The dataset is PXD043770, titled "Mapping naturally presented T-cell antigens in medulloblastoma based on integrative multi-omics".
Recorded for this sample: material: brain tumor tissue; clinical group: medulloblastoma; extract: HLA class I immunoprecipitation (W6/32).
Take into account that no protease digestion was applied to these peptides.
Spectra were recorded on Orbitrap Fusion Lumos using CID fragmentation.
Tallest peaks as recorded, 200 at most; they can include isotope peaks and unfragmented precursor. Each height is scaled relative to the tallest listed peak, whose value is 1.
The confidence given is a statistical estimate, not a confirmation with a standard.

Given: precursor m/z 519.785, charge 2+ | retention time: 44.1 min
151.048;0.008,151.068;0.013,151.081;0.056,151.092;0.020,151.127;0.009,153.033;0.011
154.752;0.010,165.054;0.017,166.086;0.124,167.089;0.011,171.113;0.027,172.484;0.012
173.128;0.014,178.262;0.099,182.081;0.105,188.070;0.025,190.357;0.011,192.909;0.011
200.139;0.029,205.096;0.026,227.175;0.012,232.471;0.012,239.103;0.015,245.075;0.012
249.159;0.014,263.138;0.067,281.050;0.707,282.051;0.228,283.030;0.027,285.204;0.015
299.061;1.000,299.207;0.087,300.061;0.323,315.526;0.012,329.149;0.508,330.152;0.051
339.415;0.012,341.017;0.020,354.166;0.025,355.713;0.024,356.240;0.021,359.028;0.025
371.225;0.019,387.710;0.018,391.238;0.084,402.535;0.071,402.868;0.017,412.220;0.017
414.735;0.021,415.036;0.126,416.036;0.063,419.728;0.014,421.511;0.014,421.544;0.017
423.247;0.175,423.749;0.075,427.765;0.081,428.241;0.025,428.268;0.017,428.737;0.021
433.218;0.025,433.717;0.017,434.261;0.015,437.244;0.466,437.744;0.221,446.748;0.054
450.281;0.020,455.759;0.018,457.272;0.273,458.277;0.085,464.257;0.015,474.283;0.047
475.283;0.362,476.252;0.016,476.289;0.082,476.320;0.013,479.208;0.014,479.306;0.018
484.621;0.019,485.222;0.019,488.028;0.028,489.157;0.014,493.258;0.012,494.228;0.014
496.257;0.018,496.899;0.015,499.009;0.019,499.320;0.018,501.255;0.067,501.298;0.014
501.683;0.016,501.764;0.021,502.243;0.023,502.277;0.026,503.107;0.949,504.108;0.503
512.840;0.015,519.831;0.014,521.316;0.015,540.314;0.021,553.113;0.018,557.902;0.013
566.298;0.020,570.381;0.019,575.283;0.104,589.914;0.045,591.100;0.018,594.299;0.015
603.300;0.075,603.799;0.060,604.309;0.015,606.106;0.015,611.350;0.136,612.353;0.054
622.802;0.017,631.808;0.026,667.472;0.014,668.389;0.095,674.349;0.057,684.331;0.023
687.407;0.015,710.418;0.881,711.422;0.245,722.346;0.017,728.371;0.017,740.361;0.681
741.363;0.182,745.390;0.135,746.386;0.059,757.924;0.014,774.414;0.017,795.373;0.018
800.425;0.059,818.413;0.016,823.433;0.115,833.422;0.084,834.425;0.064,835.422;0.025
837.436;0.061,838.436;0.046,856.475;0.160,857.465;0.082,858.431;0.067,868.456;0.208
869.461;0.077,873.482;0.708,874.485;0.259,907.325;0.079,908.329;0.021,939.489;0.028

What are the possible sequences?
{"VAKPSQVYF": "99%"}

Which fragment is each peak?
710.418: b7+
873.482: b8+
740.361: y6+
329.149: y2+
437.244: b8++
874.485: b8+ isotope
711.422: b7+ isotope
437.744: b8++ isotope
868.456: y7+
741.363: y6+ isotope
611.350: b6+
166.086: y1+
575.283: internal PSQVY
299.207: b3+
869.461: y7+ isotope
612.353: b6+ isotope
330.152: y2+ isotope
939.489: y8+
171.113: b2+
428.241: b8-H2O++
355.713: b7++
722.346: y6-H2O+
412.220: internal PSQV
167.089: y1+ isotope

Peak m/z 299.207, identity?
m/z 299.207 represents b3+, namely the first 3 residues (VAK), charge 1+.

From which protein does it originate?
Integrin alpha-6 (ITGA6, P23229), residues 841 to 849.